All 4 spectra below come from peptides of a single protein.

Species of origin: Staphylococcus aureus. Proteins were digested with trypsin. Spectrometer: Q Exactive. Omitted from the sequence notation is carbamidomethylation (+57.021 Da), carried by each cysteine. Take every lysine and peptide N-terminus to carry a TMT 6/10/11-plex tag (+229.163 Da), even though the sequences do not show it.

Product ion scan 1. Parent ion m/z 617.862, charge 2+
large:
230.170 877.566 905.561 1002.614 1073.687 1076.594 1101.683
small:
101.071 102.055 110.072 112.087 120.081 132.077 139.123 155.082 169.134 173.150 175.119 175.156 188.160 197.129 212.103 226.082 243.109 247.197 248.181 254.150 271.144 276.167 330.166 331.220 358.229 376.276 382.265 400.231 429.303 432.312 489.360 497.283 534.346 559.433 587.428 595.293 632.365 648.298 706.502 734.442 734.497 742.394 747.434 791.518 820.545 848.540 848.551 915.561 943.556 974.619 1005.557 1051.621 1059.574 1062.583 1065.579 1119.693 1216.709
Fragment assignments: 120.081 [imm(F)]; 212.103 [internal GGP]; 230.170 [whole tag]; 254.150 [internal GPV]; 330.166 [y3]; 559.433 [a1]; 587.428 [b1]; 648.298 [y7]; 706.502 [a2]; 734.497 [b2]; 791.518 [b3]; 820.545 [a4]; 848.540 [b4]; 877.566 [a5]; 905.561 [b5]; 974.619 [a6]; 1002.614 [b6]; 1073.687 [a7]; 1101.683 [b7]
Sequences that fit:
  KFGGGPVD, 99%

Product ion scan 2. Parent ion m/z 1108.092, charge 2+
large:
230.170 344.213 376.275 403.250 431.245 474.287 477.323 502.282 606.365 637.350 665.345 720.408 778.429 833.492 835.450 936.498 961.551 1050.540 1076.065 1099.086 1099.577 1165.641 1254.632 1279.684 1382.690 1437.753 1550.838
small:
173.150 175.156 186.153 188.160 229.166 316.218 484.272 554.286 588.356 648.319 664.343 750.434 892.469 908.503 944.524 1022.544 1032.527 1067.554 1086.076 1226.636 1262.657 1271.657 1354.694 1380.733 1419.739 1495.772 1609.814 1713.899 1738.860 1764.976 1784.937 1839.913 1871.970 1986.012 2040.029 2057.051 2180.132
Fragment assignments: 230.170 [whole tag]; 316.218 [a1]; 344.213 [b1]; 376.275 [y1]; 403.250 [a2]; 431.245 [b2]; 474.287 [a3]; 477.323 [y2]; 484.272 [b3-H2O]; 502.282 [b3]; 588.356 [y3-H2O]; 606.365 [y3]; 637.350 [a4]; 648.319 [b4-NH3]; 665.345 [b4]; 720.408 [y4]; 750.434 [a5]; 778.429 [b5]; 833.492 [y5]; 835.450 [b6]; 908.503 [a7]; 936.498 [b7]; 944.524 [y6-NH3]; 961.551 [y6]; 1022.544 [a8]; 1032.527 [b8-H2O]; 1050.540 [b8]; 1099.086 [prec-H2O^2+]; 1099.577 [prec-NH3^2+]; 1165.641 [y8]; 1226.636 [a10]; 1254.632 [b10]; 1262.657 [y9-NH3]; 1279.684 [y9]; 1354.694 [a11]; 1380.733 [y10]; 1382.690 [b11]; 1419.739 [y11-H2O]; 1437.753 [y11]; 1495.772 [b12]; 1550.838 [y12]; 1609.814 [b13]; 1713.899 [y13]; 1738.860 [b14]; 1784.937 [y14]; 1839.913 [b15]; 1871.970 [y15]
Sequences that fit:
  NSAYLGTNGFQINETK, 99%

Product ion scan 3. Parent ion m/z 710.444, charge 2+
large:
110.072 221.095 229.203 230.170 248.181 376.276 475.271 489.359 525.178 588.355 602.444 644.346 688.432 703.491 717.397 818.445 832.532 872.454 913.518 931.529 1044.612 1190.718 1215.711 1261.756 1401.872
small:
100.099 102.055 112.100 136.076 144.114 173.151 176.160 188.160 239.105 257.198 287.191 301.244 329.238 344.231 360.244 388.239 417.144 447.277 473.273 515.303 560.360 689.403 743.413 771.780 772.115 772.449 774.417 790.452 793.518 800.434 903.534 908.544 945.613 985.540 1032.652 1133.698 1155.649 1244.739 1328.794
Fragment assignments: 102.055 [imm(E)]; 230.170 [whole tag]; 287.191 [b1]; 360.244 [a2]; 376.276 [y1]; 388.239 [b2]; 447.277 [a3]; 475.271 [b3]; 489.359 [y2]; 560.360 [a4]; 588.355 [b4]; 602.444 [y3]; 689.403 [a5]; 703.491 [y4]; 717.397 [b5]; 790.452 [a6]; 800.434 [b6-H2O]; 818.445 [b6]; 832.532 [y5]; 903.534 [a7]; 913.518 [b7-H2O]; 931.529 [b7]; 945.613 [y6]; 1032.652 [y7]; 1044.612 [b8]; 1133.698 [y8]
Sequences that fit:
  GTSLETIIK, 99%

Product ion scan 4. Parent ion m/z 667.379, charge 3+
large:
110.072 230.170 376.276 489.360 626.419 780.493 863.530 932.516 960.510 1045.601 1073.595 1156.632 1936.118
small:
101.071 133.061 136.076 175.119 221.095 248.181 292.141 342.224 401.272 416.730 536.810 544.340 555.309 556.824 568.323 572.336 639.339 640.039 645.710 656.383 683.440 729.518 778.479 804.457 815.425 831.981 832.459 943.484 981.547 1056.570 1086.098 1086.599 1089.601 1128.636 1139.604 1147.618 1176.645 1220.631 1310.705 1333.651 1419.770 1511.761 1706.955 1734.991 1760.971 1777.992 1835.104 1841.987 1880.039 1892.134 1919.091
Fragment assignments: 101.071 [imm(Q)]; 110.072 [imm(H)]; 136.076 [imm(Y)]; 230.170 [whole tag]; 292.141 [internal PGH]; 342.224 [y4^2+]; 376.276 [y1]; 416.730 [b5^2+]; 489.360 [y2]; 544.340 [a3]; 555.309 [b3-NH3]; 572.336 [b3]; 626.419 [y3]; 683.440 [y4]; 780.493 [y5]; 804.457 [a5]; 815.425 [b5-NH3]; 832.459 [b5]; 863.530 [y6-CH4SO]; 932.516 [a6]; 943.484 [b6-NH3]; 960.510 [b6]; 1045.601 [a7]; 1056.570 [b7-NH3]; 1073.595 [b7]; 1156.632 [b8-CH4SO]; 1220.631 [b8]; 1310.705 [b10-CH4SO]; 1511.761 [b11]
Sequences that fit:
  GREPYQIM[Oxidation]PGHIK, 99%

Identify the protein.
UDP-N-acetylmuramoyl-L-alanyl-D-glutamate--L-lysine ligase (murE, P65479).

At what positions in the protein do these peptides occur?
NSAYLGTNGFQINETK (131-146), GTSLETIIK (316-324), GREPYQIMPGHIK (458-470), KFGGGPVD (486-493).

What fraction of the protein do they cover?
Coverage 9% (46/494 residues).